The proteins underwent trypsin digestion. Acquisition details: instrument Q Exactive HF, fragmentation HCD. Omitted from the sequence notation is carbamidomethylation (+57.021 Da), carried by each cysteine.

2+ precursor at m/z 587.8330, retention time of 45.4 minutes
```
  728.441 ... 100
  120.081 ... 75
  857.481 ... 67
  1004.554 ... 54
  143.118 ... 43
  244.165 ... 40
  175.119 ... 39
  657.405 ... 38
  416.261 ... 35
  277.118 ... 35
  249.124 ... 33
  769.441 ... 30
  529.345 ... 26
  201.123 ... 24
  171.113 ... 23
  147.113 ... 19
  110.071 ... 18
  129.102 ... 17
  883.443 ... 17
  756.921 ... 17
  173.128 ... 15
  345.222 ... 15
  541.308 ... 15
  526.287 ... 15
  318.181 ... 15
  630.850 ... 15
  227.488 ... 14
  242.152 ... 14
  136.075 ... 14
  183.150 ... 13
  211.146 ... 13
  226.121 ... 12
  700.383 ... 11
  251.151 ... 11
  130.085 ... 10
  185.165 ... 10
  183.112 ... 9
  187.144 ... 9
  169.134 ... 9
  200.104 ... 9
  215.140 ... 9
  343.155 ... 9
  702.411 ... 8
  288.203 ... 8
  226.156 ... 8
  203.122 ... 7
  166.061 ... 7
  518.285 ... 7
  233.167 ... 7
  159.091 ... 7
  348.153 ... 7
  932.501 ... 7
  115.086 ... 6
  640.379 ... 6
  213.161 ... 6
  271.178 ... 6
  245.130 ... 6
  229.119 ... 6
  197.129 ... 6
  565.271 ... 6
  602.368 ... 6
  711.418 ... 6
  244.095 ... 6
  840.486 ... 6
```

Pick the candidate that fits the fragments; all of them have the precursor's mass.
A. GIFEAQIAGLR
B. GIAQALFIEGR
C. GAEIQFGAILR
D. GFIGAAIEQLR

Best fit: A
Per candidate, the matched b and y ions number 11 for A, 4 for B, 3 for C and 5 for D.

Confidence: 99%
Identified fragments: 728.44 y7, 120.08 F immonium, 857.48 y8, 1004.55 y9, 143.12 a2, 175.12 y1, 657.41 y6, 416.26 y4, 277.12 int(FE), 249.12 int(FE-CO), 529.35 y5, 171.11 b2, 345.22 y3, 318.18 b3, 242.15 int(QI), 200.10 int(AQ), 288.20 y2, 348.15 int(FEA), 640.38 y6-NH3, 271.18 y2-NH3, 711.42 y7-NH3